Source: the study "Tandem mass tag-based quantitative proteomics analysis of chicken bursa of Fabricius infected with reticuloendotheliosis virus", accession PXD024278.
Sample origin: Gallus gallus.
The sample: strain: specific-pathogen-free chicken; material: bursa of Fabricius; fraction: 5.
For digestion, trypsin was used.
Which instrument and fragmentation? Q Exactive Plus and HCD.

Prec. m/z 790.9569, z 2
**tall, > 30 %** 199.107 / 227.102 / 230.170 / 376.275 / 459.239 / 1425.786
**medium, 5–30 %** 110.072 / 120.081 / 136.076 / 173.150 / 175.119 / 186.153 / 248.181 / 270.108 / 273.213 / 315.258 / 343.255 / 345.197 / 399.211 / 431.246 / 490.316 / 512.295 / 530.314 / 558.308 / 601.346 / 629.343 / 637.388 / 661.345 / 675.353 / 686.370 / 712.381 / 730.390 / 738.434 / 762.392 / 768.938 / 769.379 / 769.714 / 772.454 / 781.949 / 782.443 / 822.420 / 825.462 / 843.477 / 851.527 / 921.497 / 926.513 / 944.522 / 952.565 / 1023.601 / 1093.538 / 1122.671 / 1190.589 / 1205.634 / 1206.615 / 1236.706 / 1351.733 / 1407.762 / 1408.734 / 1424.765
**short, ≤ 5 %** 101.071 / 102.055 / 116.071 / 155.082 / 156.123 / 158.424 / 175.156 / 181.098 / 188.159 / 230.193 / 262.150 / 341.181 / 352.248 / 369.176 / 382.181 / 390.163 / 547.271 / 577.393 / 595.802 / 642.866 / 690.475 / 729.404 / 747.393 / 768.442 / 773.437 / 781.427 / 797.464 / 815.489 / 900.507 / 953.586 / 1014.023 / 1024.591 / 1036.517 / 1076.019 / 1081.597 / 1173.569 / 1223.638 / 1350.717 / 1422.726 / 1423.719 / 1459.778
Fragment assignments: 230.170 [intact tag] | 376.275 [y1] | 459.239 [b2] | 558.308 [b3] | 1023.601 [y7] | 345.197 [b1] | 629.343 [b4] | 530.314 [a3] | 730.390 [b5] | 738.434 [y4] | 782.443 [prec-NH3++] | 781.949 [prec-H2O++] | 490.316 [y2] | 952.565 [y6] | 637.388 [y3] | 843.477 [b6] | 944.522 [b7] | 825.462 [b6-H2O] | 120.081 [F immonium] | 926.513 [b7-H2O] | 1205.634 [b9] | 1122.671 [y8] | 601.346 [a4] | 712.381 [b5-H2O] | 1236.706 [y9] | 431.246 [a2]
Peptide call: [+229.1629]-DNVATLTFNK[+229.1629]
Reliability: 0.99
Modifications: a TMT 6/10/11-plex tag on the N-terminus and a TMT 6/10/11-plex tag on K10
Molecular formula: C65[13C]8H119N15[15N]2O21
Error: +1.1 ppm
Matched intensity: 47%
Bond coverage: 9 of 9
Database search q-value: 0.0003
Neutral mass: 1579.899 Da